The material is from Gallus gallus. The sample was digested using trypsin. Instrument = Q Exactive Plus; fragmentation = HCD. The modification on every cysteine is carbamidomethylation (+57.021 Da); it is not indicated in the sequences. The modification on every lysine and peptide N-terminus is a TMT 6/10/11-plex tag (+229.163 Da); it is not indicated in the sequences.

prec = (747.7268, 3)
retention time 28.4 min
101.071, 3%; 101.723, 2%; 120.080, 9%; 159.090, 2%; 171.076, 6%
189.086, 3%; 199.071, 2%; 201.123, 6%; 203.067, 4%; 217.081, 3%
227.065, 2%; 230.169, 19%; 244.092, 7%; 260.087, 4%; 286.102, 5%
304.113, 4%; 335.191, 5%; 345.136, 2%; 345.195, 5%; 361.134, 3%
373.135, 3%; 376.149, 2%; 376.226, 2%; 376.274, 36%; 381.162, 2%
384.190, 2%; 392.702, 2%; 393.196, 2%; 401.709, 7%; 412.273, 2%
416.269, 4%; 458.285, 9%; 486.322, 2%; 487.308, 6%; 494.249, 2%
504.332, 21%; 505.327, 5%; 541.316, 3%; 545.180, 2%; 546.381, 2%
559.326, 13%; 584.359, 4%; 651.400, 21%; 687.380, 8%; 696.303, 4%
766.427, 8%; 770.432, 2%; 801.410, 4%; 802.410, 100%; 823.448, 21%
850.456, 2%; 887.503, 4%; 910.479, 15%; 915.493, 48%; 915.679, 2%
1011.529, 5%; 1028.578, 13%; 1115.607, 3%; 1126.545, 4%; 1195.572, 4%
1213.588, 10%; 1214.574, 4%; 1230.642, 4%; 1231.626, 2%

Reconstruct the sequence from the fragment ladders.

The 3+ precursor ion, m/z 747.7268, has neutral mass 2240.159 Da.

y series, read from the C-terminus, beginning at water plus a proton (19.018):
y1 376.274: +357.256 = K(+229.16)
y2 504.332: +128.058 = Q
y3 651.400: +147.068 = F
y4 766.427: +115.027 = D
y5 823.448: +57.021 = G
y6 910.479: +87.031 = S
y7 1011.529: +101.050 = T
y8 1126.545: +115.016 = D
y9 1213.588: +87.043 = S
Interval from the last y ion to the full peptide (MH+): 1027.58 = a gap, left open

b series (read from the N-terminus; start 1.007, a proton):
b1 345.195: +344.188 = D with the terminal +229.16
b3 559.326: +214.131 = a gap (could be L/I + T, in either order)
b4 687.380: +128.054 = Q
b5 802.410: +115.030 = D
b6 915.493: +113.083 = L/I
b7 1028.578: +113.085 = L/I
b8 1115.607: +87.029 = S
b9 1230.642: +115.035 = D

Combined: D[214.131 Da]QDLLSDTSGDFQK. These steps give only the mass of each gap. L is written for L/I.

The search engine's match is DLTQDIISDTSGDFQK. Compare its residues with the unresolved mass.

214.131: LT, 214.132 by calculation
Peptide mass: 2240.158 Da (calculated).

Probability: 0.99
Assigned peaks: 101.071 Imm-Q; 120.080 Imm-F; 171.076 internal-TS-H2O; 189.086 internal-TS; 199.071 internal-DT-H2O; 201.123 internal-IS; 203.067 internal-SD; 217.081 internal-DT; 230.169 cleaved tag; 244.092 internal-QD; 260.087 internal-SGD; 286.102 internal-SDT-H2O; 304.113 internal-SDT; 345.136 internal-TQD; 345.195 b1; 361.134 internal-DTSG; 376.274 y1; 486.322 y2-H2O; 487.308 y2-NH3; 504.332 y2; 541.316 b3-H2O; 559.326 b3; 651.400 y3; 687.380 b4; 766.427 y4; 802.410 b5; 823.448 y5; 887.503 a6; 910.479 y6; 915.493 b6; 1011.529 y7; 1028.578 b7; 1115.607 b8; 1126.545 y8; 1195.572 y9-H2O; 1213.588 y9; 1230.642 b9